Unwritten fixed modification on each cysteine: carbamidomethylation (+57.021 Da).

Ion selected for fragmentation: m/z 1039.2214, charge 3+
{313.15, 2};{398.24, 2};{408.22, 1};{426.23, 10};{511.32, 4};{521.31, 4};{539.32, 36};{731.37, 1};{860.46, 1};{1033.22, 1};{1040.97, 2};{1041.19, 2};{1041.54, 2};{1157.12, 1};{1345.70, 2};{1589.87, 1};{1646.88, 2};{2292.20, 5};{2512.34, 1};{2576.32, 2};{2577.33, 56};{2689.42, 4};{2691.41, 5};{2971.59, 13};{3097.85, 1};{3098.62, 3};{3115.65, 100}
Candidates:
#1 GSPALLPSTPTM(ox)PLFPHVLDLLAPLDGSSR [toss-up]
Precursor neutral mass: 3114.642 Da
Peak labels: y7 = 731.37, y15 = 1589.87, y21 = 2292.20, y24 = 2577.33, y25 2+ = 1345.70, y28 = 2971.59, b4 = 313.15, b5 = 426.23, b6 = 539.32, y16-NH3 2+ = 860.46, b5-H2O = 408.22, b6-H2O = 521.31, a5 = 398.24, a6 = 511.32, p-H2O 3+ = 1033.22, p = 3115.65

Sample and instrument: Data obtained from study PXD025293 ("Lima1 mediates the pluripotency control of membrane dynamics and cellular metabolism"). Species of origin: Mus musculus. Sample conditions: treatment: proximity-dependent biotinylation of Lima1 interactors; extract: anti-biotin antibody enrichment of biotinylated peptides. The protease used was trypsin. The instrument used was timsTOF Pro. These are deconvoluted peaks, so an ion of higher charge, the precursor included, can appear at its 1+ m/z.